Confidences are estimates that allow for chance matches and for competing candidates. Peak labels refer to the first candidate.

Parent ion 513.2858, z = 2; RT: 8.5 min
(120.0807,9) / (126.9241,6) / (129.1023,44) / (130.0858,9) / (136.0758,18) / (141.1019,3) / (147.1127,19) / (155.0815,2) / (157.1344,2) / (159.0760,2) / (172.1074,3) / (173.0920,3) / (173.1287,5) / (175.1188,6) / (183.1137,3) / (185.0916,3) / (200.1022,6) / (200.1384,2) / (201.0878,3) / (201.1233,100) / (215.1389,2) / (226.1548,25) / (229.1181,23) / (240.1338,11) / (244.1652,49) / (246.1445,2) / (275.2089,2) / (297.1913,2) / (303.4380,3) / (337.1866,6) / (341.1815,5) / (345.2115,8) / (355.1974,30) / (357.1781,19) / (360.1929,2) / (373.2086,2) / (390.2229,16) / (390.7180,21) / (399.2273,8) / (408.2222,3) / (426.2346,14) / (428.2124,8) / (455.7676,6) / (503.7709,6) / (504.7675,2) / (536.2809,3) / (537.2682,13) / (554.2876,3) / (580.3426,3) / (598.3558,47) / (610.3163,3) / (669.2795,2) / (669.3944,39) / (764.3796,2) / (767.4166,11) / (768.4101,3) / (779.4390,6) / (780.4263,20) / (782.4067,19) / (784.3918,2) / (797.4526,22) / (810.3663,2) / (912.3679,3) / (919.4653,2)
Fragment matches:
- a2, 201.1233
- y2, 244.1652
- y5, 598.3558
- y1-H2O, 129.1023
- y6, 669.3944
- y3-H2O, 355.1974
- y2-H2O, 226.1548
- b2, 229.1181
- y7, 797.4526
- y7-NH3++, 390.7180
- y7-NH3, 780.4263
- y1, 147.1127
- b7, 782.4067
- b3, 357.1781
- y7-H2O++, 390.2229
- APKE internal, 426.2346
- y1-NH3, 130.0858
- b4, 428.2124
- y7++, 399.2273
- y7-H2O, 779.4390
- y8++, 455.7676
- QA internal, 200.1022
- y5-H2O, 580.3426
- QA-CO internal, 172.1074
- APK internal, 297.1913
- y3, 373.2086
- precursor-NH3++, 504.7675
Call: DIQAPKEPK
Conf.: very strong, 99%
Lower-ranked matches: n/a
Mods: none | Molecular formula: C45H76N12O15 | Calculated monoisotopic mass: 1024.5553 Da | Error: +1.7 ppm | Backbone bonds with an ion: 7 of 8 | Measured neutral mass: 1024.557 Da | Residues whose order the peaks leave open: P5-K6

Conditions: Proteins were proteolysed with trypsin. Fragment ions were generated by HCD.